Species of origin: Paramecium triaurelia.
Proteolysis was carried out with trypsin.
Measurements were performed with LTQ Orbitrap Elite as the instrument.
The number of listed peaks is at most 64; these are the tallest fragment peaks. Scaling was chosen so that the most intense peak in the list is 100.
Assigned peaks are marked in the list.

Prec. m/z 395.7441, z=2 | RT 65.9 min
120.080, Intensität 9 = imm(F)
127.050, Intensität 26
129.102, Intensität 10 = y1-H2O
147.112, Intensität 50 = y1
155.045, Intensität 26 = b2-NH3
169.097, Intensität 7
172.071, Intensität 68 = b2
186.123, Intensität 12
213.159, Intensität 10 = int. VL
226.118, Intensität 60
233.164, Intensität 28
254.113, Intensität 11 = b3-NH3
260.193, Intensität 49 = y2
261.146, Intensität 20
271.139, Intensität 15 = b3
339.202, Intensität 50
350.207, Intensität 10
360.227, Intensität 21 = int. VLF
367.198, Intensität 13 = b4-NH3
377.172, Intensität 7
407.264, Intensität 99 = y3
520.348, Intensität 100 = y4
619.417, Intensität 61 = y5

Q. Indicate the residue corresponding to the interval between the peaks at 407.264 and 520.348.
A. The gap comes to 113.084. The residue that fits is leucine or isoleucine (L/I), residue mass 113.084.

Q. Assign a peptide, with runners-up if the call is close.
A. GNVLFIK, very strong, 99%

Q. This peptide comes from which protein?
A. P-type Ca(2+) transporter (POCTA_138.1.T0680034, A0A8S1VI47, Paramecium octaurelia), residues 512 to 518; the same sequence is also encoded elsewhere (other genes: 2).

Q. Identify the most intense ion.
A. The peak at m/z 520.348 is y4: the last 4 residues (LFIK), charge 1+.

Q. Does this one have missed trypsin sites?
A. None were missed.